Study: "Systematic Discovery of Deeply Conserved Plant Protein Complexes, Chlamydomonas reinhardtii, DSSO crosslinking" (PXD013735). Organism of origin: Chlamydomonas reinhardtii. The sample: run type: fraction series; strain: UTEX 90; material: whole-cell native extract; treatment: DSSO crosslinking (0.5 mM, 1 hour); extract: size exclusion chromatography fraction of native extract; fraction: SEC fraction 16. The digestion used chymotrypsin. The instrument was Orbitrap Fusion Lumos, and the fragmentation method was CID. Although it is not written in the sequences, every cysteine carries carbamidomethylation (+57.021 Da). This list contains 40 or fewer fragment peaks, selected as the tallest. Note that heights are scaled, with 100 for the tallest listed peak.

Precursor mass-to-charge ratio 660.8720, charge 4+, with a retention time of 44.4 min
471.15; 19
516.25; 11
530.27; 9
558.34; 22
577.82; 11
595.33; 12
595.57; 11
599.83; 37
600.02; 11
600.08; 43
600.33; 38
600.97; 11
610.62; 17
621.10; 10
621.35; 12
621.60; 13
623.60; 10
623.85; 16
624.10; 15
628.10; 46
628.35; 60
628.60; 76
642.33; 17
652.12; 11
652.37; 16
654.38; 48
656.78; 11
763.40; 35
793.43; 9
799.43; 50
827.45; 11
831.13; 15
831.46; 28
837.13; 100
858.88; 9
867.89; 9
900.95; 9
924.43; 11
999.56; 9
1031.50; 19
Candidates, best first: {"ELEIKRRNDEIEKKTREIDIL": "probable"}
PTMs: none; Formula: C113H198N34O38; Error: -0.7 ppm; Bonds covered: 7 of 20
Peak annotations:
558.34: y9++
577.82: b9++
628.35: b15+++
642.33: b10++
763.40: b12++
799.43: b19+++
827.45: b13++
837.13: b20+++